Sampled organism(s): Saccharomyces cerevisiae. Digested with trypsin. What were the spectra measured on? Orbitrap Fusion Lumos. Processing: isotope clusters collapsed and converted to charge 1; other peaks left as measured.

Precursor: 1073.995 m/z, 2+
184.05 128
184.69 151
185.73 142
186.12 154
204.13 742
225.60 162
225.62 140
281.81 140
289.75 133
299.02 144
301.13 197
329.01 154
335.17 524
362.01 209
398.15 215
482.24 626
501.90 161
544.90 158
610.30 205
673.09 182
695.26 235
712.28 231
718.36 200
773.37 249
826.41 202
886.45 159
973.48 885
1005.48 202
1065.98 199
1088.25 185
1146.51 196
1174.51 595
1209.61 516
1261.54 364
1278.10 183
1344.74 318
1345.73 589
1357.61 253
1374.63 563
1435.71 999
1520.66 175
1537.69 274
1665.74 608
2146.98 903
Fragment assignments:
204.13  y2
335.17  y3
482.24  y4
610.30  y5
773.37  y6
886.45  y7
973.48  y8
1209.61  y10
1435.71  y12
718.36  y12^2
712.28  b5
1174.51  b9
1261.54  b10
1374.63  b11
1537.69  b12
1665.74  b13
186.12  y2-18
695.26  b5-17
1357.61  b11-17
1520.66  b12-17
1146.51  a9
2146.98  precursor
301.13  int(WN)
Proposed sequence: (-17.03)-QWWNNPEHVSLYQFMGK
Posterior probability: 99%
Elemental formula: C101H135N25O26S | Matched intensity: 71% | Cleavages seen: 9 of 16 | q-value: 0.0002 | Protein: Methionine--tRNA ligase, cytoplasmic (MES1, P00958) | Protein positions: 470-486 | Species: Saccharomyces cerevisiae | Order not shown by the fragments: Q1-N5, P6-E7, H8-V9, G16-K17